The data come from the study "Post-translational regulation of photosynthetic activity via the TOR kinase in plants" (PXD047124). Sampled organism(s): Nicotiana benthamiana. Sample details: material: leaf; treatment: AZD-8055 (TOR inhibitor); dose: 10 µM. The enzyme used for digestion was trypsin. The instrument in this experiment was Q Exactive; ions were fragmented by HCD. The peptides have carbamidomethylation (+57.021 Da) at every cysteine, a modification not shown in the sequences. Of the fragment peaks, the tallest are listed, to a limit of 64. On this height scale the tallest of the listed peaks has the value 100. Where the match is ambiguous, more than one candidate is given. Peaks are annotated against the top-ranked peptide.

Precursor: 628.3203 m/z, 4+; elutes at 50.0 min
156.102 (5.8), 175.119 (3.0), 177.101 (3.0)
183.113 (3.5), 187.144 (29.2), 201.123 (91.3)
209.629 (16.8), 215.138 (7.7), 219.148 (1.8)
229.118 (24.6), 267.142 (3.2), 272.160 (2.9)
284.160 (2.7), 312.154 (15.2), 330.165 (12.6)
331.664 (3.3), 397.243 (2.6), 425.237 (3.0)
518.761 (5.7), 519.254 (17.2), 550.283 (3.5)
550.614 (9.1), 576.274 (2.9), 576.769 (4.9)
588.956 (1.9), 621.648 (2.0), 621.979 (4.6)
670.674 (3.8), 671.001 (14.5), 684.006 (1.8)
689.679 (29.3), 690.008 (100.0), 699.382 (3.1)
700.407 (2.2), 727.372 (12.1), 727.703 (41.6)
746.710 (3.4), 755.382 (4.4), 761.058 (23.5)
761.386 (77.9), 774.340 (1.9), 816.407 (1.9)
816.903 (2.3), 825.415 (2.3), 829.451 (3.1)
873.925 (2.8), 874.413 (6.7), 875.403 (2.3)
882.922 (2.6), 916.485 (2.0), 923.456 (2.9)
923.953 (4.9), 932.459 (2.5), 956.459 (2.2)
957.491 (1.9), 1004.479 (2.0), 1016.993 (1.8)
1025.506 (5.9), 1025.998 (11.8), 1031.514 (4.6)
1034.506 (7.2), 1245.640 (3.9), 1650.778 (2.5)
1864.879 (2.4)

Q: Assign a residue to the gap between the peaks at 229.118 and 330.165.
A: Delta = 101.047; match: threonine (T) (residue mass 101.048).

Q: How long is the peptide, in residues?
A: 21 residues.

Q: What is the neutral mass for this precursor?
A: Evaluating 4 × (m/z − 1.00728) gives 2509.252 Da.

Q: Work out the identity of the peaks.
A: 690.008 y17(3+) | 201.123 a2 | 761.386 y19(3+) | 727.703 y18(3+) | 187.144 IT-CO internal | 229.118 b2 | 519.254 y8(2+) | 209.629 y3(2+) | 312.154 b3-H2O | 671.001 y16(3+) | 330.165 b3 | 1025.998 y17-NH3(2+) | 550.614 y13(3+) | 215.138 IT internal | 1034.506 y17(2+) | 874.413 y14-NH3(2+) | 1025.506 y17-H2O(2+) | 923.953 y15-NH3(2+) | 576.769 y9(2+) | 621.979 y15(3+) | 331.664 y5(2+) | 267.142 y4(2+) | 425.237 b4-H2O | 175.119 y1 | 923.456 y15-H2O(2+) | 272.160 TLG internal | 873.925 y14-H2O(2+) | 882.922 y14(2+) | 932.459 y15(2+) | 816.903 y13-NH3(2+) | 825.415 y13(2+) | 588.956 y14(3+) | 816.407 y13-H2O(2+) | 774.340 y6-NH3

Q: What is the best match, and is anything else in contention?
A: DITLGFVDLLRDDFVEQ[+0.9840]DRSR
Confidence: 0.98
Other contenders: none

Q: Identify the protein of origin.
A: Ribulose bisphosphate carboxylase large chain (rbcL, Q3C1J4, Nicotiana sylvestris), residues 340 to 360 (shared; other genes: 1).

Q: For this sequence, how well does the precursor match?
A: We calculate m/z 628.3185, so the error is +2.9 ppm.

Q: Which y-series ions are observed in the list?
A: y1, y3, y4, y5, y8, y9, y13, y14, y15, y16, y17, y18 and y19.

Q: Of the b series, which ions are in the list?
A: b2 and b3.